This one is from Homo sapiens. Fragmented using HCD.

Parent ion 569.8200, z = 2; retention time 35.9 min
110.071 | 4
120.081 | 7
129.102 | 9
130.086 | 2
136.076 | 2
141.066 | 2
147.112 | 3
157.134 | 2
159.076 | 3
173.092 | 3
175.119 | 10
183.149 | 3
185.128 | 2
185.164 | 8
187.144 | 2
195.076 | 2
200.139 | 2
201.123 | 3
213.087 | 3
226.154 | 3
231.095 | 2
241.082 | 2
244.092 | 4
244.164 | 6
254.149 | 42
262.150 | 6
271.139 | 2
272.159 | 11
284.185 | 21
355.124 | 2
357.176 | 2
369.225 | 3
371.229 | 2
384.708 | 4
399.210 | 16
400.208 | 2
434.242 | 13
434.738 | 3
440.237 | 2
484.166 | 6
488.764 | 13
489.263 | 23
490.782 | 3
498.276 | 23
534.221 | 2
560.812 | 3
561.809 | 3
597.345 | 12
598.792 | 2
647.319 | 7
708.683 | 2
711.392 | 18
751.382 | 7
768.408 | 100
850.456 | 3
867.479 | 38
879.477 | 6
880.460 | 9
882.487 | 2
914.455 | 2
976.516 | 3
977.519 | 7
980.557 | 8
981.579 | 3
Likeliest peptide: GTLVGNVVHSR, probability 0.99
Modified residues: none
Calculated monoisotopic mass: 1137.6255 Da
Share of listed intensity explained: 64%
Backbone bonds with an ion: 9 of 10
Order not fixed by the main ion series: G1-T2
Peak assignments: [(110.07, "imm H"), (141.07, "b2-H2O"), (159.08, "b2"), (175.12, "y1"), (244.16, "a3"), (254.15, "b3-H2O"), (262.15, "y2"), (271.14, "VGN internal"), (272.16, "b3"), (371.23, "b4"), (384.71, "y7^2+"), (399.21, "y3"), (434.24, "y8^2+"), (490.78, "y9^2+"), (498.28, "y4"), (560.81, "precursor-H2O^2+"), (597.35, "y5"), (711.39, "y6"), (751.38, "y7-NH3"), (768.41, "y7"), (850.46, "y8-NH3"), (867.48, "y8"), (980.56, "y9")]